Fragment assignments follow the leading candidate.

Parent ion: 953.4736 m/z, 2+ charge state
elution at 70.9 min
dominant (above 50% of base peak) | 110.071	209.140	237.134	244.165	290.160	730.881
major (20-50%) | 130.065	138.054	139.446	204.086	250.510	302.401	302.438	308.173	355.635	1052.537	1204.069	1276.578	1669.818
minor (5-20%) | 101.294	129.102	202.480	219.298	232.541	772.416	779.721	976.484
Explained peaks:
| m/z | ion |
|---|---|
| 244.165 | y2 |
| 1669.818 | y14 |
| 237.134 | b2 |
| 308.173 | b3 |
| 1276.578 | b11 |
| 129.102 | y1-H2O |
| 290.160 | b3-H2O |
| 209.140 | a2 |
| 110.071 | immonium H |
Best hit: HVAPTETFTYEWTVPK, 0.90
Formula: C90H128N20O26 | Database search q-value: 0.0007 | Taxon: Homo sapiens | Observed mass: 1904.933 Da

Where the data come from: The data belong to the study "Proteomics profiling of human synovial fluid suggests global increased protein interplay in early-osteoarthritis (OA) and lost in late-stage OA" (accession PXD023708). Sample species: Homo sapiens. Experimental condition: material: synovial fluid; clinical group: knee osteoarthritis. Proteins were subjected to digestion with trypsin. The instrument in this experiment was Q Exactive HF-X; ions were fragmented by HCD.